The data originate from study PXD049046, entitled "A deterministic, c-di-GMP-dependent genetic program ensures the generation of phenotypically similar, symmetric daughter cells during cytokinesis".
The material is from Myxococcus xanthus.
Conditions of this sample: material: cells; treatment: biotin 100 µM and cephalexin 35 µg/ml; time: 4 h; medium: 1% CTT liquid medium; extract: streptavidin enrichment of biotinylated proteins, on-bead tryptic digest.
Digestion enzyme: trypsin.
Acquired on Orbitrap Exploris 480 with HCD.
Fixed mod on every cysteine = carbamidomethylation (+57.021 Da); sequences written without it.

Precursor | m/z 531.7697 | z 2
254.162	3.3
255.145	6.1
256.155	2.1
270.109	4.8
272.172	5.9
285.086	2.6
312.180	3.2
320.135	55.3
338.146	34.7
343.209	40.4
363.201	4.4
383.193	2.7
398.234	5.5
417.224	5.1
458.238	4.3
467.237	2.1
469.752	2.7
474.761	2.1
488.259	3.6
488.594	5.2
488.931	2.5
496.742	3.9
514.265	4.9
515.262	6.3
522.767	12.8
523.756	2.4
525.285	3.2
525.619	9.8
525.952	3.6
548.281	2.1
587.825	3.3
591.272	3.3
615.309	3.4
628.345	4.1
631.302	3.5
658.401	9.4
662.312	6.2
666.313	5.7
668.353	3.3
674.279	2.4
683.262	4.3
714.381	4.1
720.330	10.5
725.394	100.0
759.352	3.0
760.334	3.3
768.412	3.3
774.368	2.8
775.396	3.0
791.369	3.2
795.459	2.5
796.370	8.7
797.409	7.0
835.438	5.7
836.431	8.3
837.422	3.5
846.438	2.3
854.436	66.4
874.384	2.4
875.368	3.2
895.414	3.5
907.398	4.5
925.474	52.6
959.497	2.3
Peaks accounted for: 272.172 = y2 +PR, 343.209 = y3 +A, 458.238 = y4 +D, 515.262 = y5 +G, 628.345 = y6 +L, 725.394 = y7 +P, 363.201 = y7^2+, 854.436 = y8 +E, 925.474 = y9 +A, 338.146 = b3 +HAE, 548.281 = b5 +PL, 720.330 = b7 +GD, 791.369 = b8 +A, 254.162 = y2-H2O, 255.145 = y2-NH3, 836.431 = y8-H2O, 320.135 = b3-H2O, 522.767 = prec-H2O^2+, 383.193 = internal PLGD
Assignment: HAEPLGDAPR (99%)
PTMs: none; Molecular formula: C45H71N15O15; Source protein: DUF6484 domain-containing protein (MXAN_2094, Q1DAK1); Location: 9-18; Measured neutral mass: 1061.525 Da; Cleavage: one end was not made by the enzyme